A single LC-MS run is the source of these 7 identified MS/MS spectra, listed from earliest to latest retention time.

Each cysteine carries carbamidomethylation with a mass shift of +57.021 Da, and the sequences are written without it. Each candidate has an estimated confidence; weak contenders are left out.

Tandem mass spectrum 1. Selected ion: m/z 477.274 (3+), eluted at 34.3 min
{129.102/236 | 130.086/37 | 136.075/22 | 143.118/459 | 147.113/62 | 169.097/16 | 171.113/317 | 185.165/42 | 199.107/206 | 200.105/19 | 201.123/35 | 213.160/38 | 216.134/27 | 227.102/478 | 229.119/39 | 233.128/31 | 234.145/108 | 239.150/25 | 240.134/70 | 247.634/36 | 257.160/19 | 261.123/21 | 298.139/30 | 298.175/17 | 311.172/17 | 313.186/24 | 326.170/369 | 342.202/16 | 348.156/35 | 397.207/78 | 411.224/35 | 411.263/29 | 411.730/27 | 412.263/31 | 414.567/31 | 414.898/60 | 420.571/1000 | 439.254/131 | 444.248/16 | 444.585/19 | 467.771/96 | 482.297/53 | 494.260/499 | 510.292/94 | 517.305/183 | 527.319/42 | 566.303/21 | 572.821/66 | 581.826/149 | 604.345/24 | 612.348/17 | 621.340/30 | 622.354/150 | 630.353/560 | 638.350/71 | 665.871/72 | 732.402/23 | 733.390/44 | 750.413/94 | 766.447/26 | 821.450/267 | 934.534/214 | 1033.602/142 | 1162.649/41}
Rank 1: VAPEVLAQKPYSK
Probability correct: 99%
Also possible: nothing close
Residues whose order the peaks leave open: none
Peak labels:
- y1, 147.113
- y2, 234.145
- y3^2, 199.107
- y4, 494.260
- y4^2, 247.634
- y5, 622.354
- y6, 750.413
- y7, 821.450
- y8, 934.534
- y8^2, 467.771
- y10, 1162.649
- y10^2, 581.826
- y11^2, 630.353
- y11^3, 420.571
- y12^2, 665.871
- y12^3, 444.248
- b2, 171.113
- b4, 397.207
- b10, 1033.602
- b10^2, 517.305
- y1-H2O, 129.102
- y1-NH3, 130.086
- y2-H2O, 216.134
- y5-H2O, 604.345
- y6-H2O, 732.402
- y6-NH3, 733.390
- y10-H2O^2, 572.821
- a2, 143.118
- int. AP, 169.097
- int. VL-CO, 185.165
- int. EV-CO, 201.123
- int. VL, 213.160
- int. PE, 227.102
- int. EV, 229.119
- int. PY-CO, 233.128
- int. QK, 257.160
- int. PY, 261.123
- int. APE, 298.139
- int. LAQ, 313.186
- int. PEV, 326.170
- int. EVL, 342.202
- int. PYS, 348.156
- int. PEVL, 439.254
- int. PEVLA, 510.292
- int. PEVLAQ, 638.350
- Y immonium, 136.075
- y12^3+i, 444.585

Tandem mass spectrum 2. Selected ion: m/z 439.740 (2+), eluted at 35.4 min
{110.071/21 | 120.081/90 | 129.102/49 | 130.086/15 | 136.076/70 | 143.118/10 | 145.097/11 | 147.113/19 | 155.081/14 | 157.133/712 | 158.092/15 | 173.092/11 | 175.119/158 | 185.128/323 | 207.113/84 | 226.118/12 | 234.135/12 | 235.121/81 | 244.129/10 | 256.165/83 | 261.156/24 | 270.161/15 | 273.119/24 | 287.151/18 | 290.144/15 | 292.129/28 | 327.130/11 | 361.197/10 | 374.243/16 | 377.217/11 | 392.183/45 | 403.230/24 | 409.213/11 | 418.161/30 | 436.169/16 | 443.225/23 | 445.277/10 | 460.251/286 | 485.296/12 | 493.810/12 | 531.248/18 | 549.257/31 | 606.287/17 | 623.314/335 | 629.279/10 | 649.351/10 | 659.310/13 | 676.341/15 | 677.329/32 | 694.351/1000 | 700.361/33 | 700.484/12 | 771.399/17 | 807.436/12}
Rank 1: AIAYGLDR
Probability correct: 99%
Also possible: nothing close
Residues whose order the peaks leave open: none
Peak labels:
- y1, 175.119
- y2, 290.144
- y3, 403.230
- y4, 460.251
- y5, 623.314
- y6, 694.351
- y7, 807.436
- b2, 185.128
- b3, 256.165
- y1-NH3, 158.092
- y2-NH3, 273.119
- y4-NH3, 443.225
- y5-NH3, 606.287
- y6-H2O, 676.341
- y6-NH3, 677.329
- a2, 157.133
- int. AYG, 292.129
- Y immonium, 136.076

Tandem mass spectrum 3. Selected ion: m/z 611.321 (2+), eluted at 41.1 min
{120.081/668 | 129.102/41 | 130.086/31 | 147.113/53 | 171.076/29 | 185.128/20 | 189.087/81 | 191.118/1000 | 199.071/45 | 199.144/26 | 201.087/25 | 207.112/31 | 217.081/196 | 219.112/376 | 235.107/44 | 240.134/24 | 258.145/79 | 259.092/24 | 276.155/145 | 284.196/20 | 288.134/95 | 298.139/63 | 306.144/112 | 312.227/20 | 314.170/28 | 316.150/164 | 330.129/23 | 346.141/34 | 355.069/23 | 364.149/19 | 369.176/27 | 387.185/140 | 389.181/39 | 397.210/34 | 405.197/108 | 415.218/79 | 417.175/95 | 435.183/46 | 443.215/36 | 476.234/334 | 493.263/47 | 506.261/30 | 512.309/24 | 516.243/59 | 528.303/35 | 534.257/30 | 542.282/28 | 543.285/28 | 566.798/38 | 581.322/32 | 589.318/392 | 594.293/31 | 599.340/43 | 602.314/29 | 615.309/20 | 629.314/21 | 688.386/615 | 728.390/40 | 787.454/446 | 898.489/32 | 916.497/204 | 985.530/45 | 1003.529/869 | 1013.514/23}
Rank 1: AFSEVVLAEEK
Probability correct: 99%
Also possible: nothing close
Residues whose order the peaks leave open: A1-F2
Peak labels:
- y1, 147.113
- y2, 276.155
- y3, 405.197
- y4, 476.234
- y5, 589.318
- y6, 688.386
- y7, 787.454
- y8, 916.497
- y9, 1003.529
- b2, 219.112
- b3, 306.144
- b4, 435.183
- b5, 534.257
- y1-H2O, 129.102
- y1-NH3, 130.086
- y2-H2O, 258.145
- y3-H2O, 387.185
- y8-H2O, 898.489
- y9-H2O^2, 493.263
- y10-H2O^2, 566.798
- b3-H2O, 288.134
- b4-H2O, 417.175
- b5-H2O, 516.243
- b6-H2O, 615.309
- b7-H2O, 728.390
- a2, 191.118
- a5, 506.261
- p-H2O^2, 602.314
- int. LA, 185.128
- int. SE-CO, 189.087
- int. SE-H2O, 199.071
- int. VV, 199.144
- int. AE, 201.087
- int. FS-CO, 207.112
- int. SE, 217.081
- int. FS, 235.107
- int. EE, 259.092
- int. VLA, 284.196
- int. SEV-H2O, 298.139
- int. VVL, 312.227
- int. LAE, 314.170
- int. SEV, 316.150
- int. AEE, 330.129
- int. FSE-H2O, 346.141
- int. FSE, 364.149
- int. SEVV, 415.218
- int. LAEE, 443.215
- F immonium, 120.081

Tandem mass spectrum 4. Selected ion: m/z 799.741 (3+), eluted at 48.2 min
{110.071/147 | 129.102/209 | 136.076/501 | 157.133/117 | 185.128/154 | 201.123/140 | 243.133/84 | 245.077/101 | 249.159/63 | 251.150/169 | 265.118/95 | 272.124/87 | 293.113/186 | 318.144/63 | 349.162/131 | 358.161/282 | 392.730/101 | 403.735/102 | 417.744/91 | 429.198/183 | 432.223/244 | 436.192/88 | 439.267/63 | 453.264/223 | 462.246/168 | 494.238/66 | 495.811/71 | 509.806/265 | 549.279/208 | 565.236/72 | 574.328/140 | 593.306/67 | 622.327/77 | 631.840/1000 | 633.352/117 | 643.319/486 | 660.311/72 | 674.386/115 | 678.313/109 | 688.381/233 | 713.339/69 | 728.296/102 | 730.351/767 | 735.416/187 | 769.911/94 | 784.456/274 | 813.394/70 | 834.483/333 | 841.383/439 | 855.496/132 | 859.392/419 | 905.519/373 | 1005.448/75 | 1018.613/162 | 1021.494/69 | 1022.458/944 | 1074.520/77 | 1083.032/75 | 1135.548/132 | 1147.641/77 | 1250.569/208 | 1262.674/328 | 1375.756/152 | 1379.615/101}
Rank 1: IKHENIVALEDIYESPNHLY
Probability correct: 99%
Also possible: nothing close
Residues whose order the peaks leave open: I1-N5, P16-N17, H18-Y20
Peak labels:
- y3, 432.223
- y5, 643.319
- y6, 730.351
- y7, 859.392
- y8, 1022.458
- y9, 1135.548
- y10, 1250.569
- y11, 1379.615
- b5, 622.327
- b6, 735.416
- b7, 834.483
- b7^2, 417.744
- b8, 905.519
- b8^2, 453.264
- b9^2, 509.806
- b10, 1147.641
- b10^2, 574.328
- b11, 1262.674
- b11^2, 631.840
- b12, 1375.756
- b12^2, 688.381
- b13^2, 769.911
- y7-H2O, 841.383
- int. AL-CO, 157.133
- int. AL, 185.128
- int. LE, 243.133
- int. ED, 245.077
- int. HL, 251.150
- int. YE-CO, 265.118
- int. YE, 293.113
- int. PNH, 349.162
- int. LED, 358.161
- int. ALED, 429.198
- int. SPNH, 436.192
- int. PNHL, 462.246
- int. HENI, 494.238
- H immonium, 110.071
- Y immonium, 136.076

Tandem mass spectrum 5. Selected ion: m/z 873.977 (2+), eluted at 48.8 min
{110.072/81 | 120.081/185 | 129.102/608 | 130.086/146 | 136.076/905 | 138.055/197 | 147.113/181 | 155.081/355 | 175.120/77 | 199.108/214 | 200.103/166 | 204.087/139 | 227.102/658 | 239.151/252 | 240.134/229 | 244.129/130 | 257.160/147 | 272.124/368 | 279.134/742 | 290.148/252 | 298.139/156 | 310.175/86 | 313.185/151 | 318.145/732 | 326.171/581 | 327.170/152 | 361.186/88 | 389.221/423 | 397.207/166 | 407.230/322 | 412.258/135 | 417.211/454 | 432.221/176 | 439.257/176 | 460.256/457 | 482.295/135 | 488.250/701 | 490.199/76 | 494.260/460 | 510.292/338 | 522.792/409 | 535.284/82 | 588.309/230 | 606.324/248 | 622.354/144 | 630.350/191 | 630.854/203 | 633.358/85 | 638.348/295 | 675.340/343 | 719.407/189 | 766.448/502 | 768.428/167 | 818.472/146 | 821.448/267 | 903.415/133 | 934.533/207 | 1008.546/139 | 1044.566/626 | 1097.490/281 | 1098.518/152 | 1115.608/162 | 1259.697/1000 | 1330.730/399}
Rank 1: PGYVAPEVLAQKPYSK
Probability correct: 99%
Also possible: nothing close
Residues whose order the peaks leave open: P1-G2, P6-V8, A10-Q11, Y14-S15
Peak labels:
- y1, 147.113
- y3, 397.207
- y4, 494.260
- y5, 622.354
- y7, 821.448
- y8, 934.533
- y11, 1259.697
- y11^2, 630.350
- y12, 1330.730
- b2, 155.081
- b3, 318.145
- b4, 417.211
- b5, 488.250
- y1-H2O, 129.102
- y1-NH3, 130.086
- a3, 290.148
- a4, 389.221
- a5, 460.256
- int. APE, 298.139
- int. LAQ, 313.185
- int. PEV, 326.171
- int. VLAQ, 412.258
- int. PEVL, 439.257
- int. PEVLA, 510.292
- int. PEVLAQ, 638.348
- Y immonium, 136.076
- y11^2+i, 630.854

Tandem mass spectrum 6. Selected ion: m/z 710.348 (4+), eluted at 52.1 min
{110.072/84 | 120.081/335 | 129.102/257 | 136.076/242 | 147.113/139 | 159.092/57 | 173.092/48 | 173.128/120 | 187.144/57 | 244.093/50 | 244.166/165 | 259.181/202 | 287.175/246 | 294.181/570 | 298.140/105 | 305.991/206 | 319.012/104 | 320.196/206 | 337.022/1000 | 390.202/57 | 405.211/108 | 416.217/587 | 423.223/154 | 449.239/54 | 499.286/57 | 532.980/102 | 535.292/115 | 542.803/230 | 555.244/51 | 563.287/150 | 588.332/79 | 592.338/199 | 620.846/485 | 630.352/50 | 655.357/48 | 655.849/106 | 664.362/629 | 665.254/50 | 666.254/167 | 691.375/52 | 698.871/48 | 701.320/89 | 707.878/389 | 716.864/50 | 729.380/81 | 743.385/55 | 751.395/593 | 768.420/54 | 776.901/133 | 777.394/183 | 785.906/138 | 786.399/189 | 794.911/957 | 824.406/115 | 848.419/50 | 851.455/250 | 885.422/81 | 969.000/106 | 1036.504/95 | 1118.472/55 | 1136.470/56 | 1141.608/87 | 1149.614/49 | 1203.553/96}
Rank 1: CLAPSTLCSFISSSSGVSGVGAERRPR
Probability correct: 90%
Also possible: nothing close
Residues whose order the peaks leave open: C1-F10, G19-R27
Peak labels:
- y9^2, 499.286
- y10^2, 542.803
- y11^2, 592.338
- y12^2, 620.846
- y13^2, 664.362
- y14^2, 707.878
- y15^2, 751.395
- y16^2, 794.911
- y17^2, 851.455
- y13-H2O^2, 655.357
- y13-NH3^2, 655.849
- y14-H2O^2, 698.871
- y16-H2O^2, 785.906
- y16-NH3^2, 786.399
- F immonium, 120.081

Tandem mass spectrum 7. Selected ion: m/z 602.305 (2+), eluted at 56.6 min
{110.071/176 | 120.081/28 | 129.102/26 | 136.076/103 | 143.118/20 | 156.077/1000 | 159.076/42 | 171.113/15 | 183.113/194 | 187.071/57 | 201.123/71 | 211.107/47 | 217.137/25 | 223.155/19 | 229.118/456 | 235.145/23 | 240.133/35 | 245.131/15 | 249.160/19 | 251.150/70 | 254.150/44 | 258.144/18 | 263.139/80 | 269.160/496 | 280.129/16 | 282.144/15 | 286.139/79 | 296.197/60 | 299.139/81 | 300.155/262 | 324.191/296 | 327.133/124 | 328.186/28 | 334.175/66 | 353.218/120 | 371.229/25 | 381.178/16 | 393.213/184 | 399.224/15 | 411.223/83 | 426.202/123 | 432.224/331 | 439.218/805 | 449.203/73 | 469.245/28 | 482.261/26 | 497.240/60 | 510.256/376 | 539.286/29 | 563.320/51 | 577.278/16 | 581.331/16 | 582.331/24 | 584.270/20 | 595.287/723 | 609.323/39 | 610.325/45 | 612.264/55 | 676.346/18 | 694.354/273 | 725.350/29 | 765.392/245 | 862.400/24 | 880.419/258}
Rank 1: (pyro)-QVLDAVYYLH
Probability correct: 99%
Also possible: nothing close
Residues whose order the peaks leave open: Q1-V2
Peak labels:
- y1, 156.077
- y2, 269.160
- y3, 432.224
- y4, 595.287
- y5, 694.354
- y6, 765.392
- y7, 880.419
- b2, 211.107
- b3, 324.191
- b4, 439.218
- b5, 510.256
- b6, 609.323
- y2-H2O, 251.150
- y4-H2O, 577.278
- y7-H2O, 862.400
- a2, 183.113
- a3, 296.197
- a4, 411.223
- a5, 482.261
- a6, 581.331
- int. AV-CO, 143.118
- int. DA-CO, 159.076
- int. AV, 171.113
- int. DA, 187.071
- int. LD-CO, 201.123
- int. LD, 229.118
- int. VY-CO, 235.145
- int. VY, 263.139
- int. DAV, 286.139
- int. YY-CO, 299.139
- int. LDA, 300.155
- int. YY, 327.133
- int. VLD, 328.186
- int. AVY, 334.175
- int. VLDA, 399.224
- int. VYY, 426.202
- int. DAVY, 449.203
- int. AVYY, 497.240
- int. VYYL, 539.286
- H immonium, 110.071
- Y immonium, 136.076

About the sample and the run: The sample analysed here came from Homo sapiens. The data were collected using HCD fragmentation.